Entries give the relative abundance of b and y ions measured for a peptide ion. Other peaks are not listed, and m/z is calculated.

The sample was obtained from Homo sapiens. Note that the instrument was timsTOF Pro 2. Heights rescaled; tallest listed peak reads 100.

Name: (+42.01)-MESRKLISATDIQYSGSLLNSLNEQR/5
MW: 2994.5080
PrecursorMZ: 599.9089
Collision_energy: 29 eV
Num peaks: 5
543.799 56 y9^2
546.263 100 y4
659.341 44 y12^2
804.902 60 y14^2
918.958 72 y16^2

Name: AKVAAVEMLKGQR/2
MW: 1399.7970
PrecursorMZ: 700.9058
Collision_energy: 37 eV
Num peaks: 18
200.139 26 b2
299.208 53 b3
303.178 71 y2
360.199 17 y3
370.245 45 b4
441.282 75 b5
488.294 57 y4
540.350 18 b6
601.378 39 y5
669.393 18 b7
732.419 20 y6
861.461 39 y7
960.530 100 y8
1031.567 52 y9
1041.613 19 b10
1102.604 92 y10
1201.672 59 y11
1226.693 18 b12

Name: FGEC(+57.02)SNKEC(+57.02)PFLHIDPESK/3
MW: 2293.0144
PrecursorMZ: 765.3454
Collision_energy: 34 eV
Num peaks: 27
234.145 35 y2
363.187 29 y3
413.209 48 y7^2
460.240 60 y4
469.751 54 y8^2
494.170 25 b4
556.710 27 b9^2
575.267 42 y5
581.202 23 b5
591.811 42 y10^2
605.237 27 b10^2
671.827 29 y11^2
678.771 38 b11^2
688.351 85 y6
695.245 46 b6
735.313 70 b12^2
803.842 52 b13^2
825.410 68 y7
860.385 57 b14^2
917.898 59 b15^2
938.494 42 y8
1030.946 100 b17^2
1074.462 24 b18^2
1112.414 31 b9
1182.615 11 y10
1356.535 12 b11
1469.619 25 b12

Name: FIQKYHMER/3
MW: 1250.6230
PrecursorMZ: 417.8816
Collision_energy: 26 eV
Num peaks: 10
286.634 90 y4^2
432.213 28 y6^2
435.202 57 y3
496.243 100 y7^2
539.263 21 b8^2
552.785 43 y8^2
572.261 44 y4
735.324 74 y5
863.419 21 y6
991.478 39 y7

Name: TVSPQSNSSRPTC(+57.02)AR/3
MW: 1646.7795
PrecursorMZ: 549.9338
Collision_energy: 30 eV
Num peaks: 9
302.647 36 y5^2
406.187 19 y3
507.234 53 y4
513.267 36 b5
522.757 52 b10^2
568.267 17 y10^2
604.287 100 y5
632.297 40 y11^2
1044.507 19 b10

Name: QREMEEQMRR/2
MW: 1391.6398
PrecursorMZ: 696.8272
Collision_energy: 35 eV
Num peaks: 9
414.210 36 b3
462.261 67 y3
590.319 76 y4
674.293 100 b5
719.362 36 y5
931.394 81 b7
979.445 16 y7
1108.487 33 y8
1218.535 17 b9

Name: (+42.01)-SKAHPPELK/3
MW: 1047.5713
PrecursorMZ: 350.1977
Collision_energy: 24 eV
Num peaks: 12
260.197 72 y2
292.176 100 y5^2
329.182 78 b3
360.706 69 y6^2
389.239 70 y3
395.198 39 b7^2
466.241 45 b4
486.292 42 y4
563.294 16 b5
583.345 80 y5
660.346 58 b6
789.389 75 b7

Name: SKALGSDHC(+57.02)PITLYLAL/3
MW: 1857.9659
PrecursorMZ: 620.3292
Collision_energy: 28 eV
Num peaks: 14
316.223 17 y3
478.716 55 b9^2
527.243 28 b10^2
544.309 63 b6
583.785 43 b11^2
634.309 69 b12^2
690.851 100 b13^2
772.382 59 b14^2
796.395 9 b8
828.924 9 b15^2
864.443 56 b16^2
956.425 19 b9
1166.562 20 b11
1380.694 21 b13

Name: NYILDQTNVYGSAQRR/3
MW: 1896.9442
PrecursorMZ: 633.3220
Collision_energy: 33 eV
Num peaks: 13
391.198 13 b3
419.220 56 y7^2
459.279 14 y3
468.754 29 y8^2
525.776 29 y9^2
576.299 55 y10^2
640.329 62 y11^2
674.369 28 y6
697.842 27 y12^2
754.384 91 y13^2
810.926 88 y14^2
837.433 100 y7
1050.544 22 y9

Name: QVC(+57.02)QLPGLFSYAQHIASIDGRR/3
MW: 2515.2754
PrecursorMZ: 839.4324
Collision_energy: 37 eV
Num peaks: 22
388.165 11 b3
388.242 23 y3
444.257 72 y8^2
512.786 40 y9^2
516.224 27 b4
612.334 23 y11^2
629.308 53 b5
693.865 27 y12^2
810.916 39 y14^2
867.458 19 y15^2
887.506 62 y8
895.968 19 y16^2
896.466 45 b8
944.495 100 y17^2
950.972 34 b17^2
1001.037 53 y18^2
1043.534 9 b9
1065.066 25 y19^2
1130.566 41 b10
1145.082 75 y20^2
1194.616 23 y21^2
1364.667 8 b12

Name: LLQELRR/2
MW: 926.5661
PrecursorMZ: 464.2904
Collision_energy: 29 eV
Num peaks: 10
227.175 27 b2
331.220 48 y2
355.234 33 b3
444.304 31 y3
484.277 100 b4
573.347 10 y4
597.361 9 b5
701.405 29 y5
753.462 44 b6
814.489 34 y6

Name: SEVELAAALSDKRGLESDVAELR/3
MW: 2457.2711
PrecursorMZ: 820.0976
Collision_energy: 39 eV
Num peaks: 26
217.082 69 b2
288.203 48 y2
316.150 37 b3
445.193 93 b4
558.277 28 b5
587.351 77 y5
622.833 73 y11^2
629.314 16 b6
685.867 14 b13^2
686.881 62 y12^2
700.351 12 b7
714.378 41 b14^2
744.394 32 y13^2
770.920 16 b15^2
787.910 33 y14^2
789.410 30 y7
844.452 31 y15^2
879.971 59 y16^2
884.472 36 b9
915.489 85 y17^2
951.008 100 y18^2
1007.550 53 y19^2
1072.071 42 y20^2
1086.045 40 b21^2
1121.605 25 y21^2
1427.749 15 b14

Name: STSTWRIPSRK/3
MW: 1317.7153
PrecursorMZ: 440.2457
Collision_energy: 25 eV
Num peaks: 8
360.177 72 b6^2
471.785 100 y7^2
487.299 38 y4
522.309 79 y8^2
565.825 64 y9^2
600.383 40 y5
616.349 79 y10^2
719.347 72 b6

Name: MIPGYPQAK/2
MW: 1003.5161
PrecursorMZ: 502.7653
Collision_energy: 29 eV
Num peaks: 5
443.261 98 y4
562.269 27 b5
606.325 48 y5
663.346 100 y6
760.399 88 y7